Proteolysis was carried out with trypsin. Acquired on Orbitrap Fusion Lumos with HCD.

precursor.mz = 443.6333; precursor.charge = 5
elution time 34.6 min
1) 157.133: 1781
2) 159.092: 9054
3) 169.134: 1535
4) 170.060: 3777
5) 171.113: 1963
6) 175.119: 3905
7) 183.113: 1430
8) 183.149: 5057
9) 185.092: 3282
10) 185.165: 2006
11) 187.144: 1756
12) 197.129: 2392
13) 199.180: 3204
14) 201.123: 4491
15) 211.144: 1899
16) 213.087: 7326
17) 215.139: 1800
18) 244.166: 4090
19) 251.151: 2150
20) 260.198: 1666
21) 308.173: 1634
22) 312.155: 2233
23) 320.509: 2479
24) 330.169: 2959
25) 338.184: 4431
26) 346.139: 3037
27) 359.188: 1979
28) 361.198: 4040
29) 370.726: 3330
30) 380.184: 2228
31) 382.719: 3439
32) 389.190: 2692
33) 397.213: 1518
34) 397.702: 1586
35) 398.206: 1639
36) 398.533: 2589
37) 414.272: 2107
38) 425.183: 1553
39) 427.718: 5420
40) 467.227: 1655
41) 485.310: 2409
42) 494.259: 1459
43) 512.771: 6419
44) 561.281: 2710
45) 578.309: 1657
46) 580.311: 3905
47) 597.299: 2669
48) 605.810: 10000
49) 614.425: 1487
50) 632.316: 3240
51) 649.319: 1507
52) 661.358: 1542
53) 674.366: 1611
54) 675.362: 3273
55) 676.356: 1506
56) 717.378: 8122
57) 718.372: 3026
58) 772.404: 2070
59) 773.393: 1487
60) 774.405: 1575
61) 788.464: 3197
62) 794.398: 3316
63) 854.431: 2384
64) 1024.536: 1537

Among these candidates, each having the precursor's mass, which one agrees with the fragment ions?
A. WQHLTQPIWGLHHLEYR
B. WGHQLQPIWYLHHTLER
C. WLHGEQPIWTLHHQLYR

A fits best. Matched b and y ions stand at 12 for A, 1 for B and 4 for C.

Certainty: confident
Ion assignments:
* 159.09 = imm. W
* 175.12 = y1
* 308.17 = internal-GLH
* 338.18 = y2
* 359.19 = y5(2+)
* 389.19 = b6-NH3(2+)
* 397.70 = b6(2+)
* 398.21 = b6(2+) M+1
* 427.72 = y6(2+)
* 467.23 = y3
* 494.26 = b8-NH3(2+)
* 512.77 = y8(2+)
* 580.31 = y4
* 597.30 = y9-NH3(2+)
* 605.81 = y9(2+)
* 794.40 = b6
* 854.43 = y6
* 1024.54 = y8